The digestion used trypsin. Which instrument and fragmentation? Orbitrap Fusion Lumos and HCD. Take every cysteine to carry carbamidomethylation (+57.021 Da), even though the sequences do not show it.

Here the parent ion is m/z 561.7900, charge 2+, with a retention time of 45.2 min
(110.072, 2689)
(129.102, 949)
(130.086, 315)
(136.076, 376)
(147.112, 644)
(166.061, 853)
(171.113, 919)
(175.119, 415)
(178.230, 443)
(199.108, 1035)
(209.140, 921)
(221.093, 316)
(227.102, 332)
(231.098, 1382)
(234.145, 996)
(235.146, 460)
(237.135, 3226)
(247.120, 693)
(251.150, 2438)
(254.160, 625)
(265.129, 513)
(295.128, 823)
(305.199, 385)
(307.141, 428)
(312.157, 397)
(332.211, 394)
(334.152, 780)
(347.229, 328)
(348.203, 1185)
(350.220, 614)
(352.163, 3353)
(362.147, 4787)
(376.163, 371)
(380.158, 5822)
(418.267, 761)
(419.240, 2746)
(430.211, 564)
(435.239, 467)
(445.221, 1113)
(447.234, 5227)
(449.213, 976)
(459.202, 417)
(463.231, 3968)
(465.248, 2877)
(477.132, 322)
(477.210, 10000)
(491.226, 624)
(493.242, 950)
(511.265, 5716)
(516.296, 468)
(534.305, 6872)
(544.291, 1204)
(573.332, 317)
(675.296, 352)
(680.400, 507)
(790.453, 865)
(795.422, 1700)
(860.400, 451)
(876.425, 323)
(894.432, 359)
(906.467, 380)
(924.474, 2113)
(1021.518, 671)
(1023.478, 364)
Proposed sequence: TPEDYVALSK (very high)
Mods: none
Elemental formula: C50H79N11O18
Backbone bonds with an ion: 8 of 9
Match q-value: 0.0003
Order taken from the database: Y5-V6
Annotation:
(110.072, 2689) (unknown)
(129.102, 949) (y1-18)
(130.086, 315) (y1-17)
(136.076, 376) (imm Y)
(147.112, 644) (y1)
(166.061, 853) (unknown)
(171.113, 919) (a2)
(175.119, 415) (unknown)
(178.230, 443) (unknown)
(199.108, 1035) (b2)
(209.140, 921) (unknown)
(221.093, 316) (unknown)
(227.102, 332) (unknown)
(231.098, 1382) (unknown)
(234.145, 996) (y2)
(235.146, 460) (unknown)
(237.135, 3226) (unknown)
(247.120, 693) (unknown)
(251.150, 2438) (unknown)
(254.160, 625) (unknown)
(265.129, 513) (unknown)
(295.128, 823) (unknown)
(305.199, 385) (unknown)
(307.141, 428) (unknown)
(312.157, 397) (unknown)
(332.211, 394) (unknown)
(334.152, 780) (unknown)
(347.229, 328) (y3)
(348.203, 1185) (unknown)
(350.220, 614) (unknown)
(352.163, 3353) (unknown)
(362.147, 4787) (unknown)
(376.163, 371) (unknown)
(380.158, 5822) (unknown)
(418.267, 761) (y4)
(419.240, 2746) (unknown)
(430.211, 564) (unknown)
(435.239, 467) (unknown)
(445.221, 1113) (unknown)
(447.234, 5227) (unknown)
(449.213, 976) (unknown)
(459.202, 417) (unknown)
(463.231, 3968) (unknown)
(465.248, 2877) (unknown)
(477.132, 322) (unknown)
(477.210, 10000) (unknown)
(491.226, 624) (unknown)
(493.242, 950) (unknown)
(511.265, 5716) (y9^2)
(516.296, 468) (unknown)
(534.305, 6872) (unknown)
(544.291, 1204) (unknown)
(573.332, 317) (unknown)
(675.296, 352) (unknown)
(680.400, 507) (y6)
(790.453, 865) (unknown)
(795.422, 1700) (y7)
(860.400, 451) (unknown)
(876.425, 323) (unknown)
(894.432, 359) (unknown)
(906.467, 380) (y8-18)
(924.474, 2113) (y8)
(1021.518, 671) (y9)
(1023.478, 364) (unknown)